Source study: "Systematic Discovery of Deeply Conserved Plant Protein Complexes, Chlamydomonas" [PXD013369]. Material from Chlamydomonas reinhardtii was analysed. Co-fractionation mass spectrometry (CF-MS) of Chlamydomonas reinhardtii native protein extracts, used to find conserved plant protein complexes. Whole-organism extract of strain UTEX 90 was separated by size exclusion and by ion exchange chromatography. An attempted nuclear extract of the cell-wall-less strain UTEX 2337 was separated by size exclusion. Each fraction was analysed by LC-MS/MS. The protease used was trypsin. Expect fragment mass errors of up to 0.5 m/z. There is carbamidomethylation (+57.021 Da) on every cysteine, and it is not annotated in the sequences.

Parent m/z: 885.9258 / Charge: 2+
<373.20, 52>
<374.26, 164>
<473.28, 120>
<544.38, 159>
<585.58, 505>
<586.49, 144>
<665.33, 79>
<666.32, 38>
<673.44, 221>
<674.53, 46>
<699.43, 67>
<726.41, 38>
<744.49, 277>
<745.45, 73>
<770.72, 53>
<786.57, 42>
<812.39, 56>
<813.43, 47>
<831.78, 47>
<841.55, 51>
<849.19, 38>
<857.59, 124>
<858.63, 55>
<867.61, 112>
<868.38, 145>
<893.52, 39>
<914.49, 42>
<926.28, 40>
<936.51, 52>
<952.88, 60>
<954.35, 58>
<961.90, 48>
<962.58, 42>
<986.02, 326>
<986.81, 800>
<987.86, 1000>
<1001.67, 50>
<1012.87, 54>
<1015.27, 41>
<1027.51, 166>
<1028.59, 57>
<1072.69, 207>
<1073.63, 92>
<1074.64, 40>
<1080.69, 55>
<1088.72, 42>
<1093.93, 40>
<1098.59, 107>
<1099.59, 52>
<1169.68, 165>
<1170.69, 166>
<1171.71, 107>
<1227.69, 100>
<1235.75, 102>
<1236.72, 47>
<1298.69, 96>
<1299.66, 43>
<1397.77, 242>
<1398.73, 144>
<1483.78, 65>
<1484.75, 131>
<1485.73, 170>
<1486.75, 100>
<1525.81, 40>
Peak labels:
- 374.26: y3
- 473.28: y4
- 544.38: y5
- 673.44: y6
- 744.49: y7
- 857.59: y8
- 1072.69: y10
- 1235.75: y11
- 373.20: b3
- 699.43: b5
- 914.49: b7
- 1027.51: b8
- 1098.59: b9
- 1227.69: b10
- 1298.69: b11
- 1397.77: b12
- 1525.81: b13
- 726.41: y7-H2O
- 1080.69: b9-H2O
- 674.53: y6 13C
- 745.45: y7 13C
- 858.63: y8 13C
- 1028.59: b8 13C
- 1073.63: y10 13C
- 1099.59: b9 13C
- 1236.72: y11 13C
- 1299.66: b11 13C
Candidate peptides:
1) AWDYYSQLAEAVQAR: 99%
Mods: none; Precursor error: -0.1 ppm; Bonds covered: 10 of 14; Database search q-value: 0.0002; Protein match: Glycoside-hydrolase family GH114 TIM-barrel domain-containing protein (CHLRE_06g307650v5, A0A2K3DRG0); Residues: 164-178; Protein's organism: Chlamydomonas reinhardtii